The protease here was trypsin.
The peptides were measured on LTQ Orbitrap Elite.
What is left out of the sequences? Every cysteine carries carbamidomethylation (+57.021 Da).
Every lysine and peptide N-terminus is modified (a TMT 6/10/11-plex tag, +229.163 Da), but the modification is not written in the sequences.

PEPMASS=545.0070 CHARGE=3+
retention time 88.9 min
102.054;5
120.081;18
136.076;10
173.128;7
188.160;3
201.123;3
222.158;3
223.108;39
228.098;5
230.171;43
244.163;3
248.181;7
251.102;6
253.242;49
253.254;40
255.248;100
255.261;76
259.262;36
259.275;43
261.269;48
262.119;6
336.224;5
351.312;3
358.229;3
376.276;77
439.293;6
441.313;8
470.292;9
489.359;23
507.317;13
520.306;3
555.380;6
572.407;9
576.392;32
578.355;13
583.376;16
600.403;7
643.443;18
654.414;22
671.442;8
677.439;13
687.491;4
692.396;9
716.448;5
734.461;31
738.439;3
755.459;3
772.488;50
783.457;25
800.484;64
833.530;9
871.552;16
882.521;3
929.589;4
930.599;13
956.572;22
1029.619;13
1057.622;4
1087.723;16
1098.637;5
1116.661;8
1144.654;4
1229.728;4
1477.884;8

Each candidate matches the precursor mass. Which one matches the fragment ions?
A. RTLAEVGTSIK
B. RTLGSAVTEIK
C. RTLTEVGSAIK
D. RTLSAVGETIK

A fits best.

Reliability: 0.99
Peak labels:
376.276 → y(1)
489.359 → y(2)
576.392 → y(3)
677.439 → y(4)
734.461 → y(5)
833.530 → y(6)
244.163 → b(2)++
600.403 → b(3)
671.442 → b(4)
336.224 → b(4)++
800.484 → b(5)
956.572 → b(7)
1057.622 → b(8)
1144.654 → b(9)
716.448 → y(5)-H2O
1229.728 → y(10)-H2O
470.292 → b(2)-NH3
583.376 → b(3)-NH3
654.414 → b(4)-NH3
783.457 → b(5)-NH3
882.521 → b(6)-NH3
520.306 → b(8)-H2O++
572.407 → a(3)
643.443 → a(4)
772.488 → a(5)
1029.619 → a(8)
1116.661 → a(9)
102.054 → imm(E)
230.171 → intact tag